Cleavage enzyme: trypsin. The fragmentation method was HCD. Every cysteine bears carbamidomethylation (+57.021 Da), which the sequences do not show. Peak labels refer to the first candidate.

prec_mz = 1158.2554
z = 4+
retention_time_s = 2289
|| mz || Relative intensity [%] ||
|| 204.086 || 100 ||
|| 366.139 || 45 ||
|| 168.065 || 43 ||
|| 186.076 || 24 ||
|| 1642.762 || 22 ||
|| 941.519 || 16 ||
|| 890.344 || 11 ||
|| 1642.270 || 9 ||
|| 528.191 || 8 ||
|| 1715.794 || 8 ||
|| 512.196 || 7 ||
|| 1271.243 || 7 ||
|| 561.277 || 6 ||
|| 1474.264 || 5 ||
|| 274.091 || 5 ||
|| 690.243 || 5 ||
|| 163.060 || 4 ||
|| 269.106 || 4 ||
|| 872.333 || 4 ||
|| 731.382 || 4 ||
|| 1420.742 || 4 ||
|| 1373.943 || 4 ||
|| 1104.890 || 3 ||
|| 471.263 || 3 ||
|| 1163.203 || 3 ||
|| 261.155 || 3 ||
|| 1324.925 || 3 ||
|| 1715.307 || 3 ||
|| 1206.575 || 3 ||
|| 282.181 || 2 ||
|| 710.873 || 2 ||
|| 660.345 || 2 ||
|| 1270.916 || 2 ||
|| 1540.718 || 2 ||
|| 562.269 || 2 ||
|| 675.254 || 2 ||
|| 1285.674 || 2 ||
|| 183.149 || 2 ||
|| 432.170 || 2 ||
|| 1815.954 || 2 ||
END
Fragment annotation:
y3 +GGK 261.155
y5 +WN 561.277
y6 +V 660.345
y7 +A 731.382
y9 +PI 941.519
y9++ 471.263
y12 +MNV 1285.674
b2 +MH 269.106
b3 +Y 432.170
b5 +DQ 675.254
b7 +SQ 890.344
b7-H2O 872.333
HexNAc-2H2O oxonium 168.065
HexNAc-H2O oxonium 186.076
HexNAc oxonium 204.086
HexHexNAc oxonium 366.139
HexHexNAcFuc oxonium 512.196
Hex2HexNAc oxonium 528.191
Y5+++ 1324.925
Y0++ 1540.718
Y1++ 1642.270
internal PIA 282.181
Y1++ isotope 1642.762
Rank 1: MHYDQSQPPYYNVTAMNVPIAVWNGGK with an N-glycan of about 1550 Da, composition not settled 0.90
Measured neutral mass: 4628.992 Da